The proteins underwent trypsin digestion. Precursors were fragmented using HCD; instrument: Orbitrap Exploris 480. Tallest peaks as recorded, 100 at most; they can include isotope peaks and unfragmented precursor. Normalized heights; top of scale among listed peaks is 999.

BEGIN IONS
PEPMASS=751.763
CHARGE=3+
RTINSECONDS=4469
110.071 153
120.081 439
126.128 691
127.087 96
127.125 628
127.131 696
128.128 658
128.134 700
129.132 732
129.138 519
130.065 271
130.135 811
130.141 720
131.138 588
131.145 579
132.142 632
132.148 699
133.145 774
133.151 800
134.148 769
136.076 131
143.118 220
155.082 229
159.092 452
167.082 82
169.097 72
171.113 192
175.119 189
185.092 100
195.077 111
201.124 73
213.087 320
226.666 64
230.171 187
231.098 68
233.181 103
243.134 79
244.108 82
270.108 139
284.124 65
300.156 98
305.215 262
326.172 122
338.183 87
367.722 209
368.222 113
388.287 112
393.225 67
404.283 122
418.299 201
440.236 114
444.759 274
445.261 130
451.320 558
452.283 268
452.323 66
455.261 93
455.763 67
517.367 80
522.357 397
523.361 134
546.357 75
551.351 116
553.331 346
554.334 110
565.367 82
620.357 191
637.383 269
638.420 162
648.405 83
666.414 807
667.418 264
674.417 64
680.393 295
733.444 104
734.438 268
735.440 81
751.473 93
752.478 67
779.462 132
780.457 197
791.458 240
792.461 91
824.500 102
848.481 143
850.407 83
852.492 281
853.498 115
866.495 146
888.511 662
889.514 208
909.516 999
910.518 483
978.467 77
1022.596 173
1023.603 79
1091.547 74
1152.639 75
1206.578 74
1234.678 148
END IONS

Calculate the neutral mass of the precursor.
Taking the proton mass 1.00728 off the m/z and then multiplying by 3 gives 2252.267 Da.

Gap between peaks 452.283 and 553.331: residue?
Spacing 101.048 -> threonine (T), residue mass 101.048.

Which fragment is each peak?
451.320 [y1] | 522.357 [y2] | 637.383 [y3] | 734.438 [y4] | 367.722 [y4²⁺] | 791.458 [y5] | 888.511 [y6] | 444.759 [y6²⁺] | 452.283 [b1] | 553.331 [b2] | 666.414 [b3] | 852.492 [b4] | 909.516 [b5] | 1022.596 [b6] | 620.357 [y3-NH3] | 648.405 [b3-H2O] | 1234.678 [b8-H2O] | 638.420 [a3] | 824.500 [a4] | 127.087 [internal-PG-CO] | 143.118 [internal-GL-CO] | 155.082 [internal-PG] | 171.113 [internal-GL] | 185.092 [internal-PD-CO] | 213.087 [internal-PD] | 231.098 [internal-ET] | 243.134 [internal-LE] | 244.108 [internal-WG] | 270.108 [internal-GPD] | 284.124 [internal-PDA] | 300.156 [internal-GLE] | 120.081 [imm(F)] | 159.092 [imm(W)] | 305.215 [cleaved tag] | 126.128 [reporter] | 127.125 [reporter] | 127.131 [reporter] | 128.128 [reporter] | 128.134 [reporter] | 129.132 [reporter] | 129.138 [reporter] | 130.135 [reporter] | 130.141 [reporter] | 131.138 [reporter] | 131.145 [reporter] | 132.142 [reporter] | 132.148 [reporter] | 133.145 [reporter] | 133.151 [reporter] | 134.148 [reporter] | 368.222 [y4²⁺+i] | 445.261 [y6²⁺+i] | 452.323 [y1+i] | 523.361 [y2+i] | 554.334 [b2+i] | 667.418 [b3+i] | 735.440 [y4+i] | 792.461 [y5+i] | 853.498 [b4+i] | 889.514 [y6+i] | 910.518 [b5+i] | 1023.603 [b6+i]

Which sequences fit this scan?
(tmtpro)-FTLWGLETIPGPDAK(tmtpro) (confident, 99%)

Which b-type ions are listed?
b1, b2, b3, b4, b5 and b6.